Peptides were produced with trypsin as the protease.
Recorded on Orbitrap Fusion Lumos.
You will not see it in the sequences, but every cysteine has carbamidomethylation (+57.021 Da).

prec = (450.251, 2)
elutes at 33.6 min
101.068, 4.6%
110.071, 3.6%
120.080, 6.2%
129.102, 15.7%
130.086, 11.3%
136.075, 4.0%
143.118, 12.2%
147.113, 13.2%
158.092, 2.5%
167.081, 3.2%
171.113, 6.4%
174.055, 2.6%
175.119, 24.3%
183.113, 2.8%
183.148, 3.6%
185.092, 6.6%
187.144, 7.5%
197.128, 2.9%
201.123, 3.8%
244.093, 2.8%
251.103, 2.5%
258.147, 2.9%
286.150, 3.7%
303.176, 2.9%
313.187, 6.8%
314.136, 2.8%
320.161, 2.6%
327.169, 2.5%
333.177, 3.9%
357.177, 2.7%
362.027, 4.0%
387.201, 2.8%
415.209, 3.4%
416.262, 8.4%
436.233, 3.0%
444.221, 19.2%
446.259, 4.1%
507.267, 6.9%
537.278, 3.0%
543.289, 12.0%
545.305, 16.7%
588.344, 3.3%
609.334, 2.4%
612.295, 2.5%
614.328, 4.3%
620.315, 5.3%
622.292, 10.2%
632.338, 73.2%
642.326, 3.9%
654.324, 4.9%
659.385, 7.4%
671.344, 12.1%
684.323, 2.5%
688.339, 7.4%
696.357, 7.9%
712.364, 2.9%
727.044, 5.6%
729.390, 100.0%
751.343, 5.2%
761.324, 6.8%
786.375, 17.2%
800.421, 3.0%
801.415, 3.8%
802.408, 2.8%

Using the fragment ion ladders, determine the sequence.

The precursor is at m/z 450.251, its charge is 2+, and its neutral mass is 898.487 Da.

The y series goes from the C-terminus, and its starting value is water plus a proton (19.018):
y1 175.119: +156.101 = R
y2 303.176: +128.057 = Q
y3 416.262: +113.086 = L/I
y4 545.305: +129.043 = E
y5 632.338: +87.033 = S
y6 729.390: +97.052 = P
y7 800.421: +71.031 = A
From the last y ion up to MH+: 99.07 = V

The peptide in the match is VAPSEIQR, at 898.487 Da by calculation. These steps cannot tell L from I.

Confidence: 99%
Matched peaks: 729.39 is y6, 632.34 is y5, 175.12 is y1, 545.31 is y4, 143.12 is a2, 416.26 is y3, 185.09 is int. PS, 171.11 is b2, 614.33 is y5-18, 286.15 is y2-17, 167.08 is int. PS-18, 800.42 is y7, 712.36 is y6-17, 303.18 is y2, 314.14 is int. PSE, 158.09 is y1-17
Another precursor seems to contribute: IDQVGPDR/2 at m/z 450.23, with 357.18 is b3, 387.20 is y3, 444.22 is y4, 543.29 is y5, 671.34 is y6, 786.38 is y7